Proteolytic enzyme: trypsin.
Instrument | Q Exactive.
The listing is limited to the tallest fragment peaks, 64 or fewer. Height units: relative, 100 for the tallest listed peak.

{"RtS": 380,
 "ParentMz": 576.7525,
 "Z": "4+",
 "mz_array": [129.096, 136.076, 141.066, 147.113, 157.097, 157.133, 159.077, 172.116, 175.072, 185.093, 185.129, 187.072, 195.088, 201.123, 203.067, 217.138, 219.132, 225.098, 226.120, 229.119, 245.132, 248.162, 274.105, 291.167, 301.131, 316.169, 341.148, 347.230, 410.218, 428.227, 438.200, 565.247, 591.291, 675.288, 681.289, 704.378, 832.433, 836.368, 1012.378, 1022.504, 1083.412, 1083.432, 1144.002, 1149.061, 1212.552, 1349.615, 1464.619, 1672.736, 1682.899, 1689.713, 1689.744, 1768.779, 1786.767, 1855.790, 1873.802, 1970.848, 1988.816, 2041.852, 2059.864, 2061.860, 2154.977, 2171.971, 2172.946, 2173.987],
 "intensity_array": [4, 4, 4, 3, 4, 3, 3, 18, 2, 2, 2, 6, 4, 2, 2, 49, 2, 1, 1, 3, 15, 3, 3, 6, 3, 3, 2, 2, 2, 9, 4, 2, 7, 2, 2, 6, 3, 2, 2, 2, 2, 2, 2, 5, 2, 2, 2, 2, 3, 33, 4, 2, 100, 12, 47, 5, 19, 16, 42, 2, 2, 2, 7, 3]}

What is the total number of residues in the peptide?
22 residues.

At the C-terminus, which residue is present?
Lysine, i.e. K.

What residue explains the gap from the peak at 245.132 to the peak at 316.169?
A gap of 71.037 fits alanine (A), residue mass 71.037.

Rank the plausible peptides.
MLADSPPQDHSCCSGALYHGSK (0.99)

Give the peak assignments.
136.076 -> imm(Y); 147.113 -> y1; 157.097 -> SP-CO internal; 157.133 -> LA-CO internal; 159.077 -> AD-CO internal; 175.072 -> DS-CO internal; 185.093 -> SP internal; 185.129 -> LA internal; 187.072 -> AD internal; 195.088 -> HG internal; 203.067 -> DS internal; 217.138 -> a2; 225.098 -> HS internal; 226.120 -> PQ internal; 245.132 -> b2; 274.105 -> ADS internal; 291.167 -> y3; 301.131 -> YH internal; 316.169 -> b3; 341.148 -> PQD internal; 410.218 -> y4-H2O; 428.227 -> y4; 438.200 -> PPQD internal; 591.291 -> y5; 675.288 -> y13++; 704.378 -> y6; 832.433 -> y8; 1689.713 -> y16; 1786.767 -> y17; 1855.790 -> y18-H2O; 1873.802 -> y18; 1988.816 -> y19; 2041.852 -> y20-H2O; 2059.864 -> y20; 2172.946 -> y21